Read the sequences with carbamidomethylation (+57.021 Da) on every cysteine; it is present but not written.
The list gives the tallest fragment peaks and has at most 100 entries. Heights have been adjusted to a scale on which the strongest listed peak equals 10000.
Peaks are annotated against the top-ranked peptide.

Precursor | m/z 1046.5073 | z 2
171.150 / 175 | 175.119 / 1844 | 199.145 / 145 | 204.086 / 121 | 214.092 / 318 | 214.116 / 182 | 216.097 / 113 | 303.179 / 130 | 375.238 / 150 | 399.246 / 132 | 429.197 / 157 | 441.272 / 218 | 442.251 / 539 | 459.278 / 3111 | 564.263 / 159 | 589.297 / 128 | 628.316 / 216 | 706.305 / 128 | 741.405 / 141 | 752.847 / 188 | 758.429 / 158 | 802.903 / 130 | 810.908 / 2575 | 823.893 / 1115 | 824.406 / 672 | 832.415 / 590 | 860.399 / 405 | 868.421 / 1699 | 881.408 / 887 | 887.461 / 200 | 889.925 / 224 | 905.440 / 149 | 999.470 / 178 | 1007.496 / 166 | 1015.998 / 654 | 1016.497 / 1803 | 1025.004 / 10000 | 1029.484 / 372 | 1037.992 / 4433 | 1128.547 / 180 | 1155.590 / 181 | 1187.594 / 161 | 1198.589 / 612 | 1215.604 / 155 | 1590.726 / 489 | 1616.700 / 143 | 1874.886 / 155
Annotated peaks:
171.150: a2
175.119: y1
199.145: b2
429.197: b4
441.272: y3-H2O
442.251: y3-NH3
459.278: y3
628.316: y5-NH3
706.305: b6
741.405: y6-NH3
758.429: y6
823.893: y13-NH3^2
832.415: y13^2
881.408: b15^2
887.461: y7
889.925: y14^2
999.470: y8-NH3
1016.497: y8
1037.992: p-NH3^2
1198.589: y10-NH3
1215.604: y10
1616.700: b14-NH3
Sequences that fit: {"VVDDYNK[Carbamyl]AQEEIADQRR": "90%"}
Modified residues: carbamylation on K7
Elemental formula: C86H138N28O33
Theoretical neutral mass: 2090.9981 Da
Mass error: +0.9 ppm
Explained intensity: 47%
Cleavages seen: 11 of 16
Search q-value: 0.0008
Organism: Dreissena polymorpha

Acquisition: The sample comes from Dreissena polymorpha. Digestion was done with trypsin. Mass spectrometer used: Q Exactive.